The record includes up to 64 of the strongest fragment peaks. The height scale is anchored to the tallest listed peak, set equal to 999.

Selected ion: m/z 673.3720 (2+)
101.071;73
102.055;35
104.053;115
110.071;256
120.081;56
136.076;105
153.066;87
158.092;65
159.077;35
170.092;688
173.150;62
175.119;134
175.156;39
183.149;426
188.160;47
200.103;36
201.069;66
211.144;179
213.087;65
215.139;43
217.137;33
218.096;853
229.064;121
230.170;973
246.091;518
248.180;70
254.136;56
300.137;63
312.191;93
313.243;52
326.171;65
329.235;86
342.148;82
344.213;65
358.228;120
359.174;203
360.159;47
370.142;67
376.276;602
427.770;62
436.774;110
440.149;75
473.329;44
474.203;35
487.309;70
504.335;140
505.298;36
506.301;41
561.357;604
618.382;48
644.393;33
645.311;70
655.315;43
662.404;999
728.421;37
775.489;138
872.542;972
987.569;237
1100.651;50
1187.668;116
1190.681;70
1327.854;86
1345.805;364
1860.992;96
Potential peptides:
1. NMLDPITGQK(tmt) (99%)
Calculated mass: 1344.7274 Da
Mass error: +1.5 ppm
Protein match: Envoplakin (EVPL, Q92817)
Organism: Homo sapiens
Neutral mass: 1344.729 Da
Residues the ladder does not order: N1-M2
Peak annotations:
imm. Q 101.071
imm. M 104.053
int TG 159.077
int PI-CO 183.149
int PI 211.144
int DP 213.087
int IT 215.139
a2 218.096
b2-NH3 229.064
whole tag 230.170
b2 246.091
int PIT 312.191
int LDP 326.171
b3-NH3 342.148
b3 359.174
int MLD 360.159
y1 376.276
y6-H2O^2 427.770
y6^2 436.774
b4 474.203
y2-NH3 487.309
y2 504.335
y3 561.357
y4-H2O 644.393
y4 662.404
y5 775.489
y6 872.542
y7 987.569
y8 1100.651

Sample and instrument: This sample is of Homo sapiens origin. Proteolytic enzyme: trypsin. Acquisition instrument: Q Exactive HF-X. Note that fragments of known charge are reported as if singly charged.